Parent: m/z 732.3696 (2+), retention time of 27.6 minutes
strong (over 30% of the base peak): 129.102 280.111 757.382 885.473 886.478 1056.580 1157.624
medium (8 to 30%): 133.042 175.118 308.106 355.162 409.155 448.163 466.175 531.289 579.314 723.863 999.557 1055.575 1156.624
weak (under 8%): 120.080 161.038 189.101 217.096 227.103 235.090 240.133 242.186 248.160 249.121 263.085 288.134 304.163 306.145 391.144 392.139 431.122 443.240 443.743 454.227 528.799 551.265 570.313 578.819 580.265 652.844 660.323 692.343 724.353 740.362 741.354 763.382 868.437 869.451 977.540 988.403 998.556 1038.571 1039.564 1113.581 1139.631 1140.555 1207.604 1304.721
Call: C[Carbamidomethyl]FTGLKPEQVER 99%
Molecular formula: C63H102N18O20S
Error: +0.5 ppm
Bonds covered: 9 of 11
Protein's organism: Mus musculus
Precursor neutral mass: 1462.725 Da
Order not fixed by the main ion series: C1-F2, Q9-V10
Assignments:
757.382  y6+
280.111  a2+
885.473  y7+
1156.624  y10+
1055.575  y9+
175.118  y1+
308.106  b2+
133.042  a1+
409.155  b3+
448.163  b4-H2O+
723.863  prec-NH3++
531.289  y4+
466.175  b4+
355.162  internal PEQ
740.362  y6-NH3+
998.556  y8+
391.144  b3-H2O+
578.819  y10++
120.080  imm(F)
660.323  y5+
443.240  y7++
454.227  internal PEQV
304.163  y2+
227.103  internal PE
288.134  internal FTG-H2O
242.186  internal LK
249.121  internal FT
306.145  internal FTG
570.313  y10-NH3++
868.437  y7-NH3+
1038.571  y9-NH3+

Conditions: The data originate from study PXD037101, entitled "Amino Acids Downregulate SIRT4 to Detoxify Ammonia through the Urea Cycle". Derived from Mus musculus. The sample: material: liver; extract: carbamyl-lysine peptide immunoenrichment. Proteolysis: trypsin. Fragmentation by HCD; spectra measured on Orbitrap Fusion Lumos.